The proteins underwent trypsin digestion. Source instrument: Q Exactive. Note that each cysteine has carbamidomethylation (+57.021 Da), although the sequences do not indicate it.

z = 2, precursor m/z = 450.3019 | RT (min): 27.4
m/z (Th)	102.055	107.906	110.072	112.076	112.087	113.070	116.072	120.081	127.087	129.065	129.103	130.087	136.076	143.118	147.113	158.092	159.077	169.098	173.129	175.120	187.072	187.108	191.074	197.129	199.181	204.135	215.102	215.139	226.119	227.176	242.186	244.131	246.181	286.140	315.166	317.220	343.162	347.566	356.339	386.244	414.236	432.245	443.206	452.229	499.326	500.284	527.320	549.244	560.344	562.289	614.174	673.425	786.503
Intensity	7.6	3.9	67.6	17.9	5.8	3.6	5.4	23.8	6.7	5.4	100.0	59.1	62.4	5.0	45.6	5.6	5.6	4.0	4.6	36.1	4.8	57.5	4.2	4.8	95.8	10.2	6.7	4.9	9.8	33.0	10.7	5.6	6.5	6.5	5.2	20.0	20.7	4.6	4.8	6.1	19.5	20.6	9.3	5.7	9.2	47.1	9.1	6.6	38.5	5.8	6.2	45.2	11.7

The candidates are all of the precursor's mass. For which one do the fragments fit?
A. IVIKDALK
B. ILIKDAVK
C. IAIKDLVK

Best fit: B

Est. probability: 0.99
Peak annotations:
129.103: y1-H2O
130.087: y1-NH3
147.113: y1
199.181: a2
227.176: b2
246.181: y2
286.140: int. DAV
315.166: int. KDA
317.220: y3
414.236: y4-H2O
432.245: y4
560.344: y5
673.425: y6
786.503: y7